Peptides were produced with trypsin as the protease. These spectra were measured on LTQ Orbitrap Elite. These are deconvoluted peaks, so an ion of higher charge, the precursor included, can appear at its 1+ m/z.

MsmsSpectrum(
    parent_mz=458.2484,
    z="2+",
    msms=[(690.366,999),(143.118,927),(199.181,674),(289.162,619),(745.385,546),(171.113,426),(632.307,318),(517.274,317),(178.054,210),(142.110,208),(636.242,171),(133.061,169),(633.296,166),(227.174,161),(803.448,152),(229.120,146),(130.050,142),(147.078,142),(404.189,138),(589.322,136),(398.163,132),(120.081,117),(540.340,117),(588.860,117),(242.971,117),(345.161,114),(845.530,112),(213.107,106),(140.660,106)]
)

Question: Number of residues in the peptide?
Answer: 8 residues long.

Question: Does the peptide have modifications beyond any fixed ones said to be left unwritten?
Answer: No, none.

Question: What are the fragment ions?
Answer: 133.061 is y1; 289.162 is y2; 517.274 is y4; 632.307 is y5; 745.385 is y6; 171.113 is b2; 143.118 is a2; 199.181 is int(LL-28); 227.174 is int(LL); 229.120 is int(LD)

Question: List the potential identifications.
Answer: GLLDDLRN (highly likely, 95%)

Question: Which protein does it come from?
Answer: Cytoskeleton-associated protein 4 (CKAP4, Q07065), residues 579 to 586.

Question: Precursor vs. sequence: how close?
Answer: Error +0.1 ppm vs. calculated m/z 458.2483.

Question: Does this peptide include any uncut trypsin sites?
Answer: Yes, 1; the enzyme did not cut after R7.